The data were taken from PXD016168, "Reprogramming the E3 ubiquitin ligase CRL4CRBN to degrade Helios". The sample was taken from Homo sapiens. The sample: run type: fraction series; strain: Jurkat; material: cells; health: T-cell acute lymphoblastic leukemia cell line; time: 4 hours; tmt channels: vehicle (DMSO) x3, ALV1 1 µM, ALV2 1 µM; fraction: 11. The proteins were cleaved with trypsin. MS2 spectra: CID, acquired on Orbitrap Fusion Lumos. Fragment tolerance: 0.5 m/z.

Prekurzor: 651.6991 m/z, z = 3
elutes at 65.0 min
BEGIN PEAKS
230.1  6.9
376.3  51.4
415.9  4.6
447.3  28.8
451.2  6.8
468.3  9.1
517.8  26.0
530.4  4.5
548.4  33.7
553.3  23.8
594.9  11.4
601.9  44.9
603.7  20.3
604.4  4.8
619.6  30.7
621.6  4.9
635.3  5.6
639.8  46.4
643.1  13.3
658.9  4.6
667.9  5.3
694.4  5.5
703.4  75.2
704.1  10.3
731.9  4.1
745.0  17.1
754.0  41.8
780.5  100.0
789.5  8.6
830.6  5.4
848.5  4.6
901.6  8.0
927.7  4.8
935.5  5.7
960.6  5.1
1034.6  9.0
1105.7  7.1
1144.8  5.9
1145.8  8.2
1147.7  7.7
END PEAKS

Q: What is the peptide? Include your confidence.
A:
* [TMT6plex]-SGFSAQQVATQATAK[TMT6plex], probability 0.99

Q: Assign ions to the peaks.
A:
b14-H2O++ 780.5
b12++ 703.4
y1 376.3
b13++ 754.0
y3 548.4
y4 619.6
y2 447.3
b8++ 517.8
b9++ 553.3
b10++ 603.7
b13-H2O++ 745.0
b10-H2O++ 594.9
b7++ 468.3
b8 1034.6
b6-H2O or b14++ 789.5
y7-H2O 901.6
b9 1105.7
b7 935.5
b12-H2O++ 694.4
y6-H2O 830.6
b11++ 667.9
b11-H2O++ 658.9
y6 848.5
y3-H2O 530.4

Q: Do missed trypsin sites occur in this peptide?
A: Missed sites: 0.

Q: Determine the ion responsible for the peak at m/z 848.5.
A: m/z 848.5 corresponds to y6, i.e. the last 6 residues (TQATAK), charge 1+.

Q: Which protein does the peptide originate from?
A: Aryl hydrocarbon receptor nuclear translocator (ARNT, P27540), residues 645 to 659.